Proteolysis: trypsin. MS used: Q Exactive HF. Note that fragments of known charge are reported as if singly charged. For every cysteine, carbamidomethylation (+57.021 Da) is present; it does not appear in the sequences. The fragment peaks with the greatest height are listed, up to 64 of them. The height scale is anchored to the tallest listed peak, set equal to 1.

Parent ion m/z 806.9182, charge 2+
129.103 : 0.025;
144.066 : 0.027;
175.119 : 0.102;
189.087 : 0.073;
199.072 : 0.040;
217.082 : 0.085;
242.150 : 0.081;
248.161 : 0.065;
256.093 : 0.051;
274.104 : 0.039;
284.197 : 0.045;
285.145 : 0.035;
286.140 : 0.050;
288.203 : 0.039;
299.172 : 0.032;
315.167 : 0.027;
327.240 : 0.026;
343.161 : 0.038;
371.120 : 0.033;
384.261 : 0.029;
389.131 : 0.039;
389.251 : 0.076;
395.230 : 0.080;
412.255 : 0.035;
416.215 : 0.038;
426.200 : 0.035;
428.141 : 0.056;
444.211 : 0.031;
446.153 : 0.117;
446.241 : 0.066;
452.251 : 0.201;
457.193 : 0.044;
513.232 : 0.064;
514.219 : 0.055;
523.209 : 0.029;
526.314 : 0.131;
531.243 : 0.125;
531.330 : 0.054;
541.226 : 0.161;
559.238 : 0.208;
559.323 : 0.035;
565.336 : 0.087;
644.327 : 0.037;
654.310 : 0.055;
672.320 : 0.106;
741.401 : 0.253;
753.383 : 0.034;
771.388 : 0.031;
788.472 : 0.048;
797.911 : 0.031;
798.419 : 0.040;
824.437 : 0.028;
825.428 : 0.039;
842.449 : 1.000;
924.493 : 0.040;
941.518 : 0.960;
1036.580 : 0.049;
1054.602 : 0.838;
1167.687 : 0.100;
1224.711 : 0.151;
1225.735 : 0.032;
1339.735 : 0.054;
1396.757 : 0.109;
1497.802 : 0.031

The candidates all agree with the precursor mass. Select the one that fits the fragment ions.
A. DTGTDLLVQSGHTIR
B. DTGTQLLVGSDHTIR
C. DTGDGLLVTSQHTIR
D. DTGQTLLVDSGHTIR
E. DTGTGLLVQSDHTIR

(C)
b and y ions that find a matching peak: 10 for A, 9 for B, 20 for C, 9 for D and 9 for E.

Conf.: high
Fragment annotation:
- y1, 175.119
- y2, 288.203
- y3, 389.251
- y4, 526.314
- y6, 741.401
- y7, 842.449
- y8, 941.518
- y9, 1054.602
- y10, 1167.687
- y11, 1224.711
- y12, 1339.735
- y13, 1396.757
- y14, 1497.802
- b2, 217.082
- b3, 274.104
- b4, 389.131
- b5, 446.153
- b6, 559.238
- b7, 672.320
- b8, 771.388
- y7-H2O, 824.437
- y7-NH3, 825.428
- y8-NH3, 924.493
- b2-H2O, 199.072
- b3-H2O, 256.093
- b4-H2O, 371.120
- b5-H2O, 428.141
- b6-H2O, 541.226
- b7-H2O, 654.310
- b8-H2O, 753.383
- a2, 189.087
- a6, 531.243
- a7, 644.327
- parent-H2O++, 797.911
- internal GLL, 284.197
- internal DGL, 286.140
- internal GDGL, 343.161
- internal VTSQ, 416.215
- parent-H2O++ isotope, 798.419